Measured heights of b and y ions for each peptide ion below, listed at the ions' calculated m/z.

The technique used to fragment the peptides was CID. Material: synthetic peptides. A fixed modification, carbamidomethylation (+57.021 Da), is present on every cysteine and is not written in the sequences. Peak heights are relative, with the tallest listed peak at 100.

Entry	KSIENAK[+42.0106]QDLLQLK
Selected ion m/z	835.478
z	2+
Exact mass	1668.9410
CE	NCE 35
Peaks
260.197=13% [y2] 329.218=2% [b3] 388.255=21% [y3] 407.227=1% [b7^2] 458.261=13% [b4]
471.256=2% [b8^2] 501.340=28% [y4] 514.311=1% [y8^2] 528.770=11% [b9^2] 572.304=7% [b5]
585.312=10% [b10^2] 606.851=4% [y10^2] 614.424=93% [y5] 641.854=9% [b11^2] 643.341=15% [b6]
671.372=6% [y11^2] 705.883=14% [b12^2] 727.914=5% [y12^2] 729.451=44% [y6] 762.425=31% [b13^2]
771.430=11% [y13^2] 813.446=46% [b7] 857.509=43% [y7] 941.505=18% [b8] 1027.615=61% [y8]
1056.532=100% [b9] 1098.652=44% [y9] 1169.616=40% [b10] 1212.695=75% [y10] 1282.700=71% [b11]
1341.737=32% [y11] 1410.759=46% [b12] 1454.821=15% [y12] 1523.843=26% [b13] 1541.853=32% [y13]

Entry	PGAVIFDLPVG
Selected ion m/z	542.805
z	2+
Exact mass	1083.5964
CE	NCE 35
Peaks
226.119=2% [b3] 272.160=54% [y3] 325.187=8% [b4] 385.245=21% [y4] 438.271=59% [b5]
500.271=32% [y5] 585.340=44% [b6] 647.340=62% [y6] 700.366=27% [b7] 760.424=10% [y7]
813.451=100% [b8] 910.503=3% [b9]

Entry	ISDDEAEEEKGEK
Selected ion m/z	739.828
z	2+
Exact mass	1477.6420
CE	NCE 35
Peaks
316.150=4% [b3] 333.177=12% [y3] 360.182=2% [y6^2] 431.177=9% [b4] 460.222=2% [y8^2]
461.272=17% [y4] 524.743=9% [y9^2] 560.220=5% [b5] 573.743=1% [b10^2] 582.257=21% [y10^2]
590.314=13% [y5] 631.257=8% [b6] 639.770=33% [y11^2] 666.776=2% [b12^2] 683.286=100% [y12^2]
719.357=19% [y6] 760.300=3% [b7] 848.400=25% [y7] 889.342=5% [b8] 919.437=43% [y8]
1018.385=7% [b9] 1048.479=23% [y9] 1146.480=5% [b10] 1163.506=7% [y10] 1203.501=2% [b11]
1278.533=11% [y11] 1332.544=13% [b12] 1365.565=5% [y12]

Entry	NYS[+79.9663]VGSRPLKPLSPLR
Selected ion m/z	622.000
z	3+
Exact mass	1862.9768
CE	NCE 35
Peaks
278.114=12% [b2] 341.716=25% [y6^2] 385.256=6% [y3] 405.763=4% [y7^2] 445.112=6% [b3]
472.288=13% [y4] 510.832=15% [y9^2] 527.740=4% [b9^2] 544.180=2% [b4] 585.372=10% [y5]
588.882=8% [y10^2] 591.787=10% [b10^2] 601.202=4% [b5] 632.398=4% [y11^2] 640.313=4% [b11^2]
660.909=52% [y12^2] 682.425=56% [y6] 710.443=100% [y13^2] 793.943=42% [y14^2] 810.520=4% [y7]
844.335=8% [b7] 845.440=6% [b15^2] 1054.472=2% [b9] 1182.567=2% [b10]

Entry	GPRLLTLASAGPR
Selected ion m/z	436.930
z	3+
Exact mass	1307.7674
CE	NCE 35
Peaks
244.135=12% [y5^2] 272.172=8% [y2] 279.653=13% [y6^2] 311.183=5% [b3] 319.703=7% [b6^2]
329.193=100% [y3] 336.195=5% [y7^2] 376.245=38% [b7^2] 386.719=2% [y8^2] 400.230=34% [y4]
411.763=61% [b8^2] 455.279=22% [b9^2] 487.262=64% [y5] 490.798=89% [b10^2] 519.309=11% [b11^2]
537.351=5% [b5] 558.299=23% [y6] 638.398=11% [b6] 671.383=2% [y7] 751.482=14% [b7]
822.520=5% [b8]

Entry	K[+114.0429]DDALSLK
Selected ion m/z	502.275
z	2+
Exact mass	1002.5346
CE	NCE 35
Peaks
147.113=3% [y1] 260.197=6% [y2] 347.229=23% [y3] 358.172=7% [b2] 372.680=2% [b6^2]
429.222=2% [b7^2] 460.313=9% [y4] 473.199=100% [b3] 531.350=12% [y5] 544.236=4% [b4]
646.377=23% [y6] 657.320=14% [b5] 744.352=9% [b6] 761.404=15% [y7] 857.436=16% [b7]

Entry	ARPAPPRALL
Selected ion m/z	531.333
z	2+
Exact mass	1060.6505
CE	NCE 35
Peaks
228.146=26% [b2] 245.186=1% [y2] 247.148=2% [b5^2] 333.719=13% [y6^2] 373.725=12% [b7^2]
396.235=5% [b4] 409.243=4% [b8^2] 417.763=8% [y8^2] 465.785=21% [b9^2] 493.288=2% [b5]
495.814=2% [y9^2] 569.377=2% [y5] 666.430=14% [y6] 737.467=1% [y7] 817.479=2% [b8]
834.520=100% [y8]

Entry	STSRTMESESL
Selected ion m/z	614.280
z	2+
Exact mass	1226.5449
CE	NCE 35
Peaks
189.087=2% [b2] 219.134=21% [y2] 348.177=3% [y3] 432.220=6% [b4] 435.209=14% [y4]
440.695=3% [b8^2] 505.216=16% [b9^2] 520.240=3% [y9^2] 533.268=5% [b5] 548.732=100% [b10^2]
564.251=10% [y5] 570.764=4% [y10^2] 664.308=20% [b6] 695.292=3% [y6] 793.351=56% [b7]
796.339=5% [y7] 880.383=17% [b8] 1009.425=69% [b9] 1039.472=7% [y9] 1096.458=10% [b10]

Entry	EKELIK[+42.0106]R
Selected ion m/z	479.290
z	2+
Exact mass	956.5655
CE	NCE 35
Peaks
175.119=11% [y1] 258.145=9% [b2] 286.200=1% [y4^2] 345.224=44% [y2] 350.721=14% [y5^2]
387.187=16% [b3] 414.769=32% [y6^2] 458.309=46% [y3] 500.271=5% [b4] 571.393=47% [y4]
613.356=4% [b5] 700.435=100% [y5] 783.461=4% [b6] 828.530=1% [y6]

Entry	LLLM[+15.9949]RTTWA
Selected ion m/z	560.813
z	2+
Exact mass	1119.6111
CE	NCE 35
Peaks
227.175=3% [b2] 276.134=5% [y2] 377.182=2% [y3] 423.249=34% [b7^2] 447.729=17% [y7^2]
487.295=2% [b4] 504.271=4% [y8^2] 516.289=100% [b8^2] 634.331=3% [y5] 643.396=1% [b5]
744.444=2% [b6] 781.366=4% [y6] 845.491=12% [b7] 894.450=10% [y7]

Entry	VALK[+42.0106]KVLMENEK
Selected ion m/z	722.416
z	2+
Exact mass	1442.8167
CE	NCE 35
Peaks
276.155=8% [y2] 284.197=12% [b3] 341.237=8% [b6^2] 382.186=1% [y6^2] 390.198=18% [y3]
397.779=7% [b7^2] 431.721=3% [y7^2] 454.302=28% [b4] 463.299=4% [b8^2] 495.768=4% [y8^2]
519.241=24% [y4] 527.820=3% [b9^2] 580.821=38% [y9^2] 582.397=10% [b5] 584.842=5% [b10^2]
637.363=100% [y10^2] 649.363=12% [b11^2] 650.281=58% [y5] 672.881=53% [y11^2] 681.466=52% [b6]
763.365=72% [y6] 794.550=45% [b7] 862.434=97% [y7] 925.590=31% [b8] 990.529=99% [y8]
1054.633=32% [b9] 1160.634=22% [y9] 1168.676=16% [b10] 1273.718=14% [y10] 1297.718=28% [b11]

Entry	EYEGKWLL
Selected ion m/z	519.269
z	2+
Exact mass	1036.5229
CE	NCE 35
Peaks
245.186=24% [y2] 293.113=13% [b2] 373.216=26% [y6^2] 397.179=11% [b6^2] 422.156=22% [b3]
431.265=63% [y3] 453.721=91% [b7^2] 454.747=20% [y7^2] 479.177=4% [b4] 559.360=13% [y4]
607.272=4% [b5] 616.382=100% [y5] 745.424=37% [y6] 793.352=13% [b6] 906.436=37% [b7]
908.488=2% [y7]

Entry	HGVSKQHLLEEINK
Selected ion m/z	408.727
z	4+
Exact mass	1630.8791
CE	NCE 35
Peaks
147.113=6% [y1] 187.624=3% [y3^2] 191.098=1% [b4^2] 195.088=8% [b2] 213.119=1% [b6^3]
252.145=2% [y4^2] 255.145=2% [b5^2] 258.805=6% [b7^3] 261.156=17% [y2] 294.156=11% [b3]
296.500=19% [b8^3] 316.666=2% [y5^2] 319.174=11% [b6^2] 332.522=1% [y8^3] 334.194=46% [b9^3]
373.208=16% [y6^2] 374.240=32% [y3] 375.208=11% [y9^3] 377.209=53% [b10^3] 381.188=10% [b4]
387.704=72% [b7^2] 417.907=1% [y10^3] 420.223=23% [b11^3] 429.750=10% [y7^2] 444.246=100% [b8^2]
446.917=3% [y11^3] 457.917=8% [b12^3] 479.940=1% [y12^3] 495.932=10% [b13^3] 498.280=2% [y8^2]
498.947=10% [y13^3] 500.788=39% [b9^2] 503.282=45% [y4] 509.283=11% [b5] 562.309=7% [y9^2]
565.309=23% [b10^2] 629.831=39% [b11^2] 632.325=72% [y5] 637.342=5% [b6] 669.872=1% [y11^2]
686.373=14% [b12^2] 745.409=15% [y6] 747.917=1% [y13^2]

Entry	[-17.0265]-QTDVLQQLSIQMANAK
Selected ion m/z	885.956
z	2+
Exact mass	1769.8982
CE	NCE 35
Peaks
328.114=5% [b3] 332.193=20% [y3] 403.230=16% [y4] 427.182=39% [b4] 488.268=3% [y9^2]
534.270=28% [y5] 540.266=38% [b5] 552.298=3% [y10^2] 616.327=8% [y11^2] 662.329=82% [y6]
668.325=17% [b6] 672.869=21% [y12^2] 722.403=8% [y13^2] 775.413=28% [y7] 779.917=8% [y14^2]
796.384=36% [b7] 830.440=9% [y15^2] 862.445=99% [y8] 909.468=100% [b8] 975.529=38% [y9]
996.500=13% [b9] 1103.588=47% [y10] 1109.584=8% [b10] 1231.646=28% [y11] 1237.642=4% [b11]
1344.730=8% [y12] 1368.683=16% [b12] 1439.720=15% [b13] 1443.799=1% [y13] 1553.763=4% [b14]
1624.800=9% [b15]